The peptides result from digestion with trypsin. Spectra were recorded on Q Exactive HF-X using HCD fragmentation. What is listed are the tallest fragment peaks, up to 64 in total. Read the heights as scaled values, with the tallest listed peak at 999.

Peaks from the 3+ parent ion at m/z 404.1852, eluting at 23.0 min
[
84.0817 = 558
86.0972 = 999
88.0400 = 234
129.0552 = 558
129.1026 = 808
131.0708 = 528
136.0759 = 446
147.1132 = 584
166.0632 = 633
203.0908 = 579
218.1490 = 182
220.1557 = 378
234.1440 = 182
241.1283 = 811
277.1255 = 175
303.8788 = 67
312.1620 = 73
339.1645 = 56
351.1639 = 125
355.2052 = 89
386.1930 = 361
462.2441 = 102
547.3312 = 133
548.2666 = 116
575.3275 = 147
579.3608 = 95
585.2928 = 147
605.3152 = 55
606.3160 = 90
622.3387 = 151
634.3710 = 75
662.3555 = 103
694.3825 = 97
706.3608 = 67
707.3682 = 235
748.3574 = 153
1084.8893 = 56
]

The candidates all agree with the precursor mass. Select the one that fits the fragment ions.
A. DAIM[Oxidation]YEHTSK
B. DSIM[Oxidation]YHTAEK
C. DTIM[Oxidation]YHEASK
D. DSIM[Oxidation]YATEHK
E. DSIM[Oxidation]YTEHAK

Choice E (DSIM[Oxidation]YTEHAK). The counts of b and y ions that match are 3 for A, 4 for B, 3 for C, 4 for D and 6 for E.

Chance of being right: 0.99
Matched peaks: {"86.0972": "imm L/I", "129.1026": "y1-H2O", "147.1132": "y1", "84.0817": "imm K-NH3", "136.0759": "imm Y", "88.0400": "a1", "218.1490": "y2", "748.3574": "y6", "585.2928": "y5", "548.2666": "y9^2+", "355.2052": "y3"}